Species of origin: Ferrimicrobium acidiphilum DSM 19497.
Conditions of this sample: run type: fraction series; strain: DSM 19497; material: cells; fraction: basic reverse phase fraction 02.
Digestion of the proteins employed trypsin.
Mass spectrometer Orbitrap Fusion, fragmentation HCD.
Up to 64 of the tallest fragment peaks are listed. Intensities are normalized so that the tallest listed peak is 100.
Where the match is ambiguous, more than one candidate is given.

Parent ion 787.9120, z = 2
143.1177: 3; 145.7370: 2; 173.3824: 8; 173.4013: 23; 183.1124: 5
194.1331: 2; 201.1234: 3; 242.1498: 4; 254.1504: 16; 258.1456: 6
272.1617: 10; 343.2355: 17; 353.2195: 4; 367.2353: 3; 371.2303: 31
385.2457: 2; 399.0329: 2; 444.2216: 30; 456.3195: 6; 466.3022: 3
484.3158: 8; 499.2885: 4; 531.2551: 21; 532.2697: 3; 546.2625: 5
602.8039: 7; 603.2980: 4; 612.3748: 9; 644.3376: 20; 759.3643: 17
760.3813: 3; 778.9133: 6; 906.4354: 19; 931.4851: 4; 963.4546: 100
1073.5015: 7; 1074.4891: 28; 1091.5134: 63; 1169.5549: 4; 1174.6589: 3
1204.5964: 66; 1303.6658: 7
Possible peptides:
1. LSAVLQGFDLSPGDR [99%]
Modifications: none; Calculated mass: 1573.8100 Da; Bond coverage: 10 of 14; Residues the ladder does not order: L1-S2, P12-R15
Identified fragments: 963.4546 = y9, 1204.5964 = y11, 1091.5134 = y10, 371.2303 = b4, 444.2216 = y4, 1074.4891 = y10-NH3, 531.2551 = y5, 644.3376 = y6, 906.4354 = y8, 759.3643 = y7, 343.2355 = a4, 254.1504 = b3-H2O, 272.1617 = b3, 612.3748 = b6, 484.3158 = b5, 1073.5015 = y10-H2O, 602.8039 = y11^2, 1303.6658 = y12, 258.1456 = SAV internal, 778.9133 = prec-H2O^2, 456.3195 = a5, 546.2625 = y10^2, 183.1124 = b2-H2O, 353.2195 = b4-H2O, 242.1498 = LQ internal, 931.4851 = b9, 201.1234 = b2, 466.3022 = b5-H2O